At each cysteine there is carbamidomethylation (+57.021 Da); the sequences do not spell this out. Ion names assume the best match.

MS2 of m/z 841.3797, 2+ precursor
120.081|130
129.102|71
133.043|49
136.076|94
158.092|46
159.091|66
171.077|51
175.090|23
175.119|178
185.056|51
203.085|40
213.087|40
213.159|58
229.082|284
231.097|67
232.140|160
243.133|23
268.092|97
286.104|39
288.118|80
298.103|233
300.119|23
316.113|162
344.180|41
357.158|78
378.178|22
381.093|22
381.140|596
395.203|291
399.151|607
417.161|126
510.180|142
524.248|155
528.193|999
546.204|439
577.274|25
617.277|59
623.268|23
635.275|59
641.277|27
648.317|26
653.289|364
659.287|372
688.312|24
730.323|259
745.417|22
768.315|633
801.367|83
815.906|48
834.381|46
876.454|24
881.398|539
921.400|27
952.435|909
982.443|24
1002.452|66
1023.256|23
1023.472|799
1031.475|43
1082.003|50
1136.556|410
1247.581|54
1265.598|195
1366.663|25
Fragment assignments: 175.119 -> y1, 232.140 -> y2, 395.203 -> y3, 524.248 -> y4, 653.289 -> y5, 768.315 -> y6, 881.398 -> y7, 952.435 -> y8, 1023.472 -> y9, 1136.556 -> y10, 1265.598 -> y11, 229.082 -> b2, 316.113 -> b3, 417.161 -> b4, 546.204 -> b5, 659.287 -> b6, 730.323 -> b7, 801.367 -> b8, 158.092 -> y1-NH3, 378.178 -> y3-NH3, 635.275 -> y5-H2O, 1247.581 -> y11-H2O, 298.103 -> b3-H2O, 399.151 -> b4-H2O, 528.193 -> b5-H2O, 641.277 -> b6-H2O, 288.118 -> a3, 213.087 -> int(TE-H2O), 231.097 -> int(TE), 243.133 -> int(EL), 344.180 -> int(TEL), 136.076 -> immonium Y
Shortlist:
#1 [+42.0106]-ADSTELAALDEEYGR (confidence 0.99)
Chemical formula: C70H108N18O30; Error: -1.8 ppm; Matched intensity: 81%; Bonds covered: 13 of 14; Residues the ladder does not order: A1-D2

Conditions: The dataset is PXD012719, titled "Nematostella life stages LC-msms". The sample derives from Nematostella vectensis. Digestion was done with trypsin. Acquisition details: instrument Q Exactive, fragmentation HCD.